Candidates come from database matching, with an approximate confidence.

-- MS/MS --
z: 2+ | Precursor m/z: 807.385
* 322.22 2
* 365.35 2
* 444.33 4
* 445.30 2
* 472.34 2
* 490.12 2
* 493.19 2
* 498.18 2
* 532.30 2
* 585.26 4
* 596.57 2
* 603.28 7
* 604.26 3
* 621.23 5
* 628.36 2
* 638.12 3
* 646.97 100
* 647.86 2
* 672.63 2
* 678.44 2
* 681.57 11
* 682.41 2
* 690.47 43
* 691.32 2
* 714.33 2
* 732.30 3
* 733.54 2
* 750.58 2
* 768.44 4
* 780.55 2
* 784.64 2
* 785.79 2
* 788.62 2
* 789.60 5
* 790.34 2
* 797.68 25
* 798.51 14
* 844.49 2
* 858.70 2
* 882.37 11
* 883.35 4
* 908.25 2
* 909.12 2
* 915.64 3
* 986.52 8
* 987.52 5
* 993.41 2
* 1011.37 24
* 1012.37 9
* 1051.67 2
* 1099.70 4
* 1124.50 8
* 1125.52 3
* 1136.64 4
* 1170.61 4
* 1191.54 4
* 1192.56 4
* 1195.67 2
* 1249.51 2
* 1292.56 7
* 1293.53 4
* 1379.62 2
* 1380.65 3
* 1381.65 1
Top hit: SFSPAIENFQQMSK, firm
Modifications: none | Formula: C71H108N18O23S | Bond coverage: 10 of 13 | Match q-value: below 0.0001 | Neutral mass: 1612.755 Da | Order not shown by the fragments: S1-F2, P4-A5, S13-K14
Ions assigned: 493.19 (y4), 621.23 (y5), 768.44 (y6), 882.37 (y7), 1011.37 (y8), 1124.50 (y9), 1292.56 (y11), 646.97 (y11^2+), 1379.62 (y12), 690.47 (y12^2+), 732.30 (b7), 1249.51 (b11), 1380.65 (b12), 681.57 (y12-18^2+), 585.26 (b6-18), 714.33 (b7-18), 883.35 (y7 isotope), 1012.37 (y8 isotope), 1125.52 (y9 isotope), 1293.53 (y11 isotope), 1381.65 (b12 isotope)

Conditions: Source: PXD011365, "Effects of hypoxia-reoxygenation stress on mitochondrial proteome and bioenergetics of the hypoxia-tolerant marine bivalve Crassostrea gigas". Derived from Magallana gigas. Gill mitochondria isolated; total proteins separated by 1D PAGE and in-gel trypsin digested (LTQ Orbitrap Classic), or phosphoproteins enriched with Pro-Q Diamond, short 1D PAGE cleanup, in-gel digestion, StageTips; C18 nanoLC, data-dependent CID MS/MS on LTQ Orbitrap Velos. Sample conditions: material: gill mitochondria; extract: phosphoprotein-enriched mitochondrial proteins. enzyme=trypsin. Fragment tolerance: 0.5 m/z.